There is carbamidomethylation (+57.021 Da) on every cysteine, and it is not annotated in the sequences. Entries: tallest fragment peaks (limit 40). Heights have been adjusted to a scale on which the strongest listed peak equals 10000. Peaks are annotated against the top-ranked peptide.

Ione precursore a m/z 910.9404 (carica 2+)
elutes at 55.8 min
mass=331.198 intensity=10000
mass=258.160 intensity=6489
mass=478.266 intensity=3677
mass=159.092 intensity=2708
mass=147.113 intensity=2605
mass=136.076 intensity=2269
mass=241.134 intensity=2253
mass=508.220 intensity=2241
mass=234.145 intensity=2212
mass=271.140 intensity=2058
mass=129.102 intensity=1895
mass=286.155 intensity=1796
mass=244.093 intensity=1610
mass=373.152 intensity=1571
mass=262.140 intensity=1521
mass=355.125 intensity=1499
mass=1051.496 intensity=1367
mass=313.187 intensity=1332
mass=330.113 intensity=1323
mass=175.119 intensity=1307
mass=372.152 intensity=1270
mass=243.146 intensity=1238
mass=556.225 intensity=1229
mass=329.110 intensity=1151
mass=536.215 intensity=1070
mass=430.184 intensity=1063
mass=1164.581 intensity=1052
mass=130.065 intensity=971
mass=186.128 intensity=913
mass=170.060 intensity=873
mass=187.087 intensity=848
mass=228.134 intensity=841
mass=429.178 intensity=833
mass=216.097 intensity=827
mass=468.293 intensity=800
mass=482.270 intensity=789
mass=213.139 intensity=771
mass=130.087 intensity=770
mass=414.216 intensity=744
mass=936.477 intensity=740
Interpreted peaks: 129.102 is y1-H2O | 130.087 is y1-NH3 | 147.113 is y1 | 159.092 is imm W | 216.097 is int(QD-CO) | 228.134 is int(VQ) | 234.145 is y2 | 244.093 is int(QD) | 258.160 is a2 | 286.155 is b2 | 313.187 is y3-H2O | 331.198 is y3 | 372.152 is int(QDQ) | 414.216 is b3 | 478.266 is y4 | 1051.496 is y9 | 1164.581 is y10
Candidates, best first:
#1 WVQDQLDDETLFPSK | 99%
Mods: none; Calculated monoisotopic mass: 1819.8628 Da; Share of listed intensity explained: 58%; Precursor neutral mass: 1819.866 Da

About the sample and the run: Source organism: Homo sapiens. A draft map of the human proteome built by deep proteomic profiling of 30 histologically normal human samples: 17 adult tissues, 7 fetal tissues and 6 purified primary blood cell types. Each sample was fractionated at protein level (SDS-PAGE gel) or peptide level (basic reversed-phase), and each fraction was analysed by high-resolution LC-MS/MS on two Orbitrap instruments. The peptide ions were fragmented by HCD.